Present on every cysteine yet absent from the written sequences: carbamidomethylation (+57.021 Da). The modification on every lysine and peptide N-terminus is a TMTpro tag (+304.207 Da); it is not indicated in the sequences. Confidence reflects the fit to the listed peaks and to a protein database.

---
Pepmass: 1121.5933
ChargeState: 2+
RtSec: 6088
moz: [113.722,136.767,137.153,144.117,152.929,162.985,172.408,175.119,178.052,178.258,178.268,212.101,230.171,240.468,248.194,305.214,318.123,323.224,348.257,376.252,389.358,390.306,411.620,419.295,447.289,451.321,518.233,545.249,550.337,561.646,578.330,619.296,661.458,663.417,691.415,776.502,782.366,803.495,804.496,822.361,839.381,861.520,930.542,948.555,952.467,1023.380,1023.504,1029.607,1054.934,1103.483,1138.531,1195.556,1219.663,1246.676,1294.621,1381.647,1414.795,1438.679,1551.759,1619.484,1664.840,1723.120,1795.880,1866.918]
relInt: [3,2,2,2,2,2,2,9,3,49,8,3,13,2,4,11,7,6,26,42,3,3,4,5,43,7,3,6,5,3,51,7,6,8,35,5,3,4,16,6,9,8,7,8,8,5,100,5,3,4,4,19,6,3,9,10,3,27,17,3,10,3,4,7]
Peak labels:
m/z 175.12: y1 +R
m/z 619.30: y5
m/z 782.37: y6 +Y
m/z 839.38: y7 +G
m/z 952.47: y8 +L
m/z 1023.50: y9 +A
m/z 1138.53: y10 +D
m/z 1195.56: y11 +G
m/z 1294.62: y12 +V
m/z 1381.65: y13 +S
m/z 1438.68: y14 +G
m/z 1551.76: y15 +L
m/z 1664.84: y16 +L
m/z 1795.88: y17 +M
m/z 1866.92: y18 +A
m/z 376.25: b1 +A
m/z 447.29: b2 +A
m/z 578.33: b3 +M
m/z 691.42: b4 +L
m/z 804.50: b5 +L
m/z 861.52: b6 +G
m/z 948.56: b7 +S
m/z 1219.66: b10 +VGD
m/z 318.12: y2-NH3
m/z 545.25: y4-NH3
m/z 822.36: y7-NH3
m/z 930.54: b7-H2O
m/z 1029.61: b8-H2O
m/z 348.26: a1
m/z 419.30: a2
m/z 550.34: a3
m/z 663.42: a4
m/z 776.50: a5
m/z 305.21: cleaved tag
Best match: AAMLLGSVGDALGYGNICR
Estimated confidence: high
PTMs: only the fixed ones
Calculated mass: 2241.1570 Da
Precursor mass error: +6.7 ppm
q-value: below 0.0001
From protein: Inactive ADP-ribosyltransferase ARH2 (Adprhl1, Q8BGK2)
Protein positions: 6-24
Residues the ladder does not order: G15-C18

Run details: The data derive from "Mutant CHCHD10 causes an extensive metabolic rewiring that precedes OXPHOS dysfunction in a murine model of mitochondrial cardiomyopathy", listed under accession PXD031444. The origin of the sample is Mus musculus. Conditions of this sample: material: heart. Peptides were generated by digestion with trypsin. Spectra were acquired by HCD fragmentation; the instrument was Orbitrap Fusion Lumos.